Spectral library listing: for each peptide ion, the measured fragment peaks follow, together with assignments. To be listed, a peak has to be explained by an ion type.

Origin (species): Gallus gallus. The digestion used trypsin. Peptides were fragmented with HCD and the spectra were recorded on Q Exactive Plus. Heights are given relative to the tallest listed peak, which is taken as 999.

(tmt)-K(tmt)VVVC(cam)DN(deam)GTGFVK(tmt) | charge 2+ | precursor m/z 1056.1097
BEGIN PEAKS
230.170 ... 488 = intact tag
376.275 ... 524 = y1
475.346 ... 175 = y2
559.436 ... 97 = a1
580.348 ... 79 = b6 2+
587.427 ... 329 = b1
637.862 ... 109 = b7 2+
658.503 ... 94 = a2
679.434 ... 99 = y4
686.498 ... 246 = b2
785.567 ... 302 = b3
837.503 ... 999 = y6
884.638 ... 199 = b4
952.533 ... 402 = y7
1047.100 ... 189 = precursor-H2O 2+
1159.688 ... 398 = b6
1227.598 ... 98 = y9
1274.718 ... 692 = b7
1331.730 ... 85 = b8
END PEAKS
Confidence in the match: 99%

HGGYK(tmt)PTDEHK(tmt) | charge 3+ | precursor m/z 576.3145
BEGIN PEAKS
110.071 ... 999 = Imm-H
136.076 ... 56 = Imm-Y
167.092 ... 49 = a2
195.088 ... 314 = b2
230.170 ... 558 = intact tag
234.099 ... 89 = b3-H2O
252.108 ... 77 = b3
257.170 ... 140 = y2 2+
376.275 ... 318 = y1
386.719 ... 181 = b5 2+
387.178 ... 60 = a4
415.172 ... 85 = b4
478.255 ... 80 = y6 2+
513.333 ... 170 = y2
530.625 ... 53 = y10 3+
534.279 ... 57 = b8-H2O 2+
570.307 ... 134 = precursor-H2O 3+
607.804 ... 82 = b9 2+
624.361 ... 55 = y3-H2O
635.371 ... 123 = int. GGYK(tmt)
642.374 ... 123 = y3
656.885 ... 79 = y7 2+
757.403 ... 50 = y4
766.924 ... 152 = y9 2+
772.428 ... 52 = b5
795.438 ... 271 = y10 2+
955.509 ... 266 = y6
1085.567 ... 51 = b8
END PEAKS
Confidence in the match: 99%

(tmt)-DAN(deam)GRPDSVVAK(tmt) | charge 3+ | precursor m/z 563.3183
BEGIN PEAKS
112.087 ... 102 = Imm-R-NH3
230.171 ... 999 = intact tag
345.199 ... 123 = b1
372.694 ... 255 = b5 2+
376.277 ... 537 = y1
416.234 ... 94 = b2
426.211 ... 142 = int. N(deam)GRP
447.312 ... 451 = y2
478.736 ... 652 = b7 2+
531.253 ... 432 = b3
546.378 ... 284 = y3
557.312 ... 112 = precursor-H2O 3+
579.345 ... 527 = y9 2+
672.377 ... 156 = y11 2+
727.357 ... 196 = b5-NH3
732.485 ... 346 = y5
944.549 ... 193 = y7
END PEAKS
Confidence in the match: 99%

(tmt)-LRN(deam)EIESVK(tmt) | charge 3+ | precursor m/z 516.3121
BEGIN PEAKS
102.055 ... 41 = Imm-E
230.170 ... 135 = intact tag
250.181 ... 131 = b2 2+
307.694 ... 999 = b3 2+
343.254 ... 33 = b1
372.215 ... 118 = b4 2+
376.275 ... 221 = y1
428.759 ... 12 = b5 2+
457.334 ... 19 = y2-H2O
475.344 ... 64 = y2
482.328 ... 16 = b2-NH3
493.279 ... 65 = b6 2+
499.357 ... 12 = b2
510.309 ... 31 = precursor-H2O 3+
527.787 ... 17 = b7-H2O 2+
536.794 ... 36 = b7 2+
562.376 ... 162 = y3
586.331 ... 16 = b8 2+
597.354 ... 39 = b3-NH3
614.383 ... 32 = b3
673.409 ... 26 = y4-H2O
691.418 ... 95 = y4
726.396 ... 92 = b4-NH3
804.502 ... 50 = y5
839.478 ... 18 = b5-NH3
915.532 ... 41 = y6-H2O
933.542 ... 247 = y6
1048.568 ... 12 = y7
END PEAKS
Confidence in the match: 99%

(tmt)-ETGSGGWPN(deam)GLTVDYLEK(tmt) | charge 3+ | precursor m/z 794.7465
BEGIN PEAKS
136.075 ... 128 = Imm-Y
159.091 ... 285 = Imm-W
173.128 ... 84 = int. TV-CO
185.092 ... 59 = int. PN(deam)-CO
201.123 ... 57 = int. TV
213.086 ... 188 = int. PN(deam)
230.169 ... 437 = intact tag
270.107 ... 394 = int. PN(deam)G
316.149 ... 76 = int. TVD
359.210 ... 59 = b1
376.274 ... 547 = y1
383.191 ... 99 = int. PN(deam)GL
460.258 ... 59 = b2
484.236 ... 57 = int. PN(deam)GLT
487.305 ... 66 = y2-H2O
505.316 ... 564 = y2
604.306 ... 46 = b4
618.400 ... 321 = y3
661.332 ... 70 = b5
690.358 ... 37 = a6
718.352 ... 604 = b6
781.463 ... 298 = y4
876.437 ... 497 = a7
896.488 ... 457 = y5
904.432 ... 999 = b7
995.557 ... 183 = y6
1096.610 ... 178 = y7
1116.514 ... 116 = b9
1173.538 ... 130 = b10
1369.651 ... 51 = b12-H2O
END PEAKS
Confidence in the match: 98%